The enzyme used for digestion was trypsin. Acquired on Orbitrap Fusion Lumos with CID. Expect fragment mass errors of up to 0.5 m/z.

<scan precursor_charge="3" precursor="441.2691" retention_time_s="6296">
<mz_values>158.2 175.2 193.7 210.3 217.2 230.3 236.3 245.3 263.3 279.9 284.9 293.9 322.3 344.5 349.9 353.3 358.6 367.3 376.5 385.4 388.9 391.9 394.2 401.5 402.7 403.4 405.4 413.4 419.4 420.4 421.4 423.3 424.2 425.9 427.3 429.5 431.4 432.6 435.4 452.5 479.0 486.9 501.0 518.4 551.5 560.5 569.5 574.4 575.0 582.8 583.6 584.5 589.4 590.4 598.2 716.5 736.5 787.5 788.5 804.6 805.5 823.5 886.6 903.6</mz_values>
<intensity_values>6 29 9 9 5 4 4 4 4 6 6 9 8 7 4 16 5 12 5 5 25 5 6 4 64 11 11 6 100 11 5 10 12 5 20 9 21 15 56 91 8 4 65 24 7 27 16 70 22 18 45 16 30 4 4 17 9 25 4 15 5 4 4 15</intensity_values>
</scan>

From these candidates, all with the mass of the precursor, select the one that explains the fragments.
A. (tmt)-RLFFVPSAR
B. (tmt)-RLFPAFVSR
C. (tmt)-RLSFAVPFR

Chosen: C ((tmt)-RLSFAVPFR). Looking at matched b and y ions, we get 4 for A, 4 for B and 17 for C.

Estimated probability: 0.99
Peak labels: 158.2 (y1-17), 175.2 (y1), 193.7 (b1^2), 210.3 (y3^2), 293.9 (b3^2), 322.3 (y2), 367.3 (b4^2), 402.7 (b5^2), 419.4 (y3), 420.4 (y3 isotope), 435.4 (parent-18^3), 452.5 (b6^2), 501.0 (b7^2), 518.4 (y4), 569.5 (b3-17), 574.4 (b8^2), 589.4 (y5), 590.4 (y5 isotope), 716.5 (b4-17), 736.5 (y6), 787.5 (b5-17), 788.5 (b5-17 isotope), 804.6 (b5), 823.5 (y7), 886.6 (b6-17), 903.6 (b6)